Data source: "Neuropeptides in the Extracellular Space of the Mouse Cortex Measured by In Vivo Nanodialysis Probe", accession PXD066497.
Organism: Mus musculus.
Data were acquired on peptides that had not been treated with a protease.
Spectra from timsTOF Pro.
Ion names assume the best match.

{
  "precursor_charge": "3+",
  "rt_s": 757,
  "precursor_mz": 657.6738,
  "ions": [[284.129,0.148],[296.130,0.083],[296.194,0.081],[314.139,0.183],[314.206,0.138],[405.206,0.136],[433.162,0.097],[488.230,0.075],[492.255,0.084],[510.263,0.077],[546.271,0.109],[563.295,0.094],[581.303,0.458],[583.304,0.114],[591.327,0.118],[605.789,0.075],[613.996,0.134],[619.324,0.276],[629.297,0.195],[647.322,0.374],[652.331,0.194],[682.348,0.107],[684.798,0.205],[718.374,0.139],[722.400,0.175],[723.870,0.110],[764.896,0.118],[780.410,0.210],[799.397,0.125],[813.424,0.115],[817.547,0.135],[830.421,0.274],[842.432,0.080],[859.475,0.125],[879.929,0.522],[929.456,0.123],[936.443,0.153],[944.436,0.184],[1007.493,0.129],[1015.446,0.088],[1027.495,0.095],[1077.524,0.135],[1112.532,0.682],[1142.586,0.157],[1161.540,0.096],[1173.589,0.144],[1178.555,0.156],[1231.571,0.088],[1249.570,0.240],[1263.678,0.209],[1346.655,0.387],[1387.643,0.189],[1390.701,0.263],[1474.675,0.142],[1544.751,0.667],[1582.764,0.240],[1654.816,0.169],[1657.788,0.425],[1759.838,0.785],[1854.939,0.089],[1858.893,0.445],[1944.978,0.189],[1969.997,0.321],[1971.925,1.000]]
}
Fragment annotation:
m/z 314.139: y(3) +HAS
m/z 581.303: y(6) +PAV
m/z 682.348: y(7) +T
m/z 944.436: y(9) +DF
m/z 1112.532: y(11) +PA
m/z 1249.570: y(12) +H
m/z 1657.788: y(16)
m/z 879.929: y(17)^2+ +T
m/z 929.456: y(18)^2+ +V
m/z 314.206: b(3) +LVT
m/z 859.475: b(8)
m/z 1142.586: b(11) +PAD
m/z 1390.701: b(13) +FT
m/z 296.130: y(3)-H2O
m/z 563.295: y(6)-H2O
m/z 1231.571: y(12)-H2O
m/z 296.194: b(3)-H2O
Leading candidate: LVTLASHHPADFTPAVHAS
Est. probability: 0.99
Mods: none | Chemical formula: C89H135N25O26 | Calculated monoisotopic mass: 1970.0010 Da | Mass error: -0.7 ppm | Intensity explained: 29% | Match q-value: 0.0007 | Measured neutral mass: 1970.000 Da | Order not shown by the fragments: L4-H7, P9-A10, P14-V16, H17-S19